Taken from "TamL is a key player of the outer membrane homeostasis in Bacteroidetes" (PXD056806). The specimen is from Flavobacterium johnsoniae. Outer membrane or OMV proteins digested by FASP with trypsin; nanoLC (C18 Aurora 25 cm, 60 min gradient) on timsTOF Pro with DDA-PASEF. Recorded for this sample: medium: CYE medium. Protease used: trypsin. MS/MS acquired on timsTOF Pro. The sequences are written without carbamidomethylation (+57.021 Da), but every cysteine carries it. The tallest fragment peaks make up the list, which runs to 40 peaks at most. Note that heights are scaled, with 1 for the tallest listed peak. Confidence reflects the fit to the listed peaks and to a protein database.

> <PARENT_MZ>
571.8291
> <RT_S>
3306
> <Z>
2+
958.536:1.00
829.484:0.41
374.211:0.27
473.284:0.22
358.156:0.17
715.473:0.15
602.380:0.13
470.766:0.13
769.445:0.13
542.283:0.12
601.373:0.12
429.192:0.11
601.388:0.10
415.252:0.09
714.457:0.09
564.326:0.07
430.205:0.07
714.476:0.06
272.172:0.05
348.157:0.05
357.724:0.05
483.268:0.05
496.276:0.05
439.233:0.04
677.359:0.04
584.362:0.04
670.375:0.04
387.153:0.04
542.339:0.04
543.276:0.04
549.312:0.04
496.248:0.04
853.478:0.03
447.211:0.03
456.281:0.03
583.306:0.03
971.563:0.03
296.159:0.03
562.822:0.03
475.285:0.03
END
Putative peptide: EALDLALIER
Probability: 0.85
Elemental formula: C50H87N13O17
Monoisotopic mass: 1141.6343 Da
Bonds covered: 3 of 9
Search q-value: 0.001
Protein match: SusD family protein (SAMN05444388_1247, A0A1M5W625)
Position in protein: 380-389
Taxon: Flavobacterium johnsoniae
Identified fragments:
296.159,b3-H2O
357.724,y6++
429.192,b4
542.283,b5
562.822,parent-H2O++
601.373,y5
714.457,y6
829.484,y7